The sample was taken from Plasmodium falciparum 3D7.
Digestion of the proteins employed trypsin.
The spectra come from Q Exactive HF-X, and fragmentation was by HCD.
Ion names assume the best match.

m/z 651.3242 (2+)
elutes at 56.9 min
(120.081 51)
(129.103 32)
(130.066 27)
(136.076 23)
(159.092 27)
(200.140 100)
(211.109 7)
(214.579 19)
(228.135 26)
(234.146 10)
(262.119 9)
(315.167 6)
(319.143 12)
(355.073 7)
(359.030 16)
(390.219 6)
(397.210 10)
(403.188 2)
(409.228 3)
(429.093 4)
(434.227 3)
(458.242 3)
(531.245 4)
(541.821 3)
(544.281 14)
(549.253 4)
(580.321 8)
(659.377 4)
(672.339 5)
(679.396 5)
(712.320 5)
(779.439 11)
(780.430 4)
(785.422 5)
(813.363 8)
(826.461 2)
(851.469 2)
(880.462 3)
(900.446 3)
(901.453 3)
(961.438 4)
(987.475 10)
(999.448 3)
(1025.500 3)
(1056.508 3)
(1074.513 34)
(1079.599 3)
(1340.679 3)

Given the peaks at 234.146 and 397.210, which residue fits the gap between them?
That is a gap of 163.064, so it matches tyrosine (Y) (residue mass 163.063).

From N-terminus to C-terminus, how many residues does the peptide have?
Its length is 11 residues.

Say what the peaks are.
120.081  Imm-F
129.103  y1-H2O
136.076  Imm-Y
200.140  a2
211.109  b2-NH3
228.135  b2
234.146  y2
315.167  b3
397.210  y3
544.281  y4
672.339  y5
785.422  y6
900.446  y7
901.453  y7+i
987.475  y8
1056.508  y9-H2O
1074.513  y9

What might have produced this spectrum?
NLSSDLQFYSK, firm, 99%

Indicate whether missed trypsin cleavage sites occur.
Zero.

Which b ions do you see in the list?
b2 and b3.

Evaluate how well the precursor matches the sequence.
Theoretical m/z = 651.3222, thus error = +3.0 ppm.